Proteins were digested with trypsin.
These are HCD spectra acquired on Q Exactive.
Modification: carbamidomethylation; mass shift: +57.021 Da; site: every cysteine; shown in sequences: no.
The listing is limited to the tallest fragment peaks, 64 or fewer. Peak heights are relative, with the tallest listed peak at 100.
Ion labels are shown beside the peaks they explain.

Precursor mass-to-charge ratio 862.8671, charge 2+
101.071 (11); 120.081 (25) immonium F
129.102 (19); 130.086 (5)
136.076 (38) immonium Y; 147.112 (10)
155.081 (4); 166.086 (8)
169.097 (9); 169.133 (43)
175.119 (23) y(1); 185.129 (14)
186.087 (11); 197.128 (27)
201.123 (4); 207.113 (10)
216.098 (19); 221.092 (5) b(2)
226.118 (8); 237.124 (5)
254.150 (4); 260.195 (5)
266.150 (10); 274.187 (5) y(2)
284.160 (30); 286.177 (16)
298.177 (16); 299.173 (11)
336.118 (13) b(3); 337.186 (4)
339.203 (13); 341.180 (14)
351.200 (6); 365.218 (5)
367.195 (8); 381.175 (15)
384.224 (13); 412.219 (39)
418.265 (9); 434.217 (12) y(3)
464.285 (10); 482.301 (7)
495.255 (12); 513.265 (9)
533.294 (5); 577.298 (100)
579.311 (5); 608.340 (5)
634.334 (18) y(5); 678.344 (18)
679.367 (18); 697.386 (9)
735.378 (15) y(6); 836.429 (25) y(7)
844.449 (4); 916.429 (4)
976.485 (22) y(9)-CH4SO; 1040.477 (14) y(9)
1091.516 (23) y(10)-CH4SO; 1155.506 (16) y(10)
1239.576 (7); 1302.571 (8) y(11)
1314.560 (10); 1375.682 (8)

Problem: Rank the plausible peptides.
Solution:
1. YGDSFDGM[Oxidation]TTSLCVR (prob. 99%)

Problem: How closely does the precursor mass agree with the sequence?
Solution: m/z (calc) = 862.8664; error = +0.9 ppm.

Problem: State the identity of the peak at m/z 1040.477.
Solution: m/z 1040.477 is due to y(9), that is, the last 9 residues (GMTTSLCVR), charge 1+.

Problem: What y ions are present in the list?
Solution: y1, y2, y3, y5, y6, y7, y9, y10 and y11.